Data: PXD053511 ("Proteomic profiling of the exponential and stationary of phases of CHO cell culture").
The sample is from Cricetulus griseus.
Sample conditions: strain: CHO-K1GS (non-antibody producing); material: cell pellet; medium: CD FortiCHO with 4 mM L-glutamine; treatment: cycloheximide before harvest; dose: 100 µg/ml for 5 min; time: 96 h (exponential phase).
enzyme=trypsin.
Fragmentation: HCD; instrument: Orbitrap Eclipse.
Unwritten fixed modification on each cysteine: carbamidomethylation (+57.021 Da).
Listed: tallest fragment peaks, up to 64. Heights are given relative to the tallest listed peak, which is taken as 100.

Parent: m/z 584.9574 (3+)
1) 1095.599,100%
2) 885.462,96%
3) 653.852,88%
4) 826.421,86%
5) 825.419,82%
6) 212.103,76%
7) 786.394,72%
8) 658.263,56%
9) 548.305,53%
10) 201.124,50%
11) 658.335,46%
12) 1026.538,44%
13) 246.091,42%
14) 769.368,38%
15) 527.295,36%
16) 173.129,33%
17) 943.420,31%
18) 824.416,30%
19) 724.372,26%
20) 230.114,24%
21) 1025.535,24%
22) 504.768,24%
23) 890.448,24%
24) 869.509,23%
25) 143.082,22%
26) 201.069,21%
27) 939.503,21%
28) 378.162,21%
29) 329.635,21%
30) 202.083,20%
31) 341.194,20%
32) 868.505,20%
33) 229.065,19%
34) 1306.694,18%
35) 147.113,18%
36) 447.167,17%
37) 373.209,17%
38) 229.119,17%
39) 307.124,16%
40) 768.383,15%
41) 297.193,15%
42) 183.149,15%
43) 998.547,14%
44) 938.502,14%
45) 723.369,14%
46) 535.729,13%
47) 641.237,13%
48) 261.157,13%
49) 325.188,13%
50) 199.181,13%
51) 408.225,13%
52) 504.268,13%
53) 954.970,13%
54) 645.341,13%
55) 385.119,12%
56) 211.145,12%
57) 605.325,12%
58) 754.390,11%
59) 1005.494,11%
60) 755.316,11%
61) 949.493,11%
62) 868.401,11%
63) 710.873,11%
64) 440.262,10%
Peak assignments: 147.11 y1, 341.19 y3, 440.26 y4, 527.30 y5, 658.34 y6, 786.39 y7, 885.46 y8, 998.55 y9, 1095.60 y10, 548.31 y10²⁺, 605.33 y11²⁺, 1306.69 y12, 653.85 y12²⁺, 710.87 y13²⁺, 754.39 y14²⁺, 246.09 b2, 447.17 b4, 658.26 b6, 755.32 b7, 868.40 b8, 768.38 y7-H2O, 769.37 y7-NH3, 645.34 y12-NH3²⁺, 229.07 b2-NH3, 641.24 b6-NH3, 183.15 internal PL-CO, 202.08 internal NS, 211.15 internal PL, 212.10 internal NP, 325.19 internal NPL
Possible identities: {"MNSNPNPLVQMSVGHK": "99%"}
Modified residues: none; Intensity explained: 54%; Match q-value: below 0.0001; Neutral mass: 1751.850 Da; Order taken from the database: M1-N2, G14-H15
Likely also present: AASITSEVFNK, charge 2, m/z 583.81; its peaks: 143.08 b2, 230.11 b3, 261.16 y2, 408.23 y3, 723.37 y6, 824.42 y7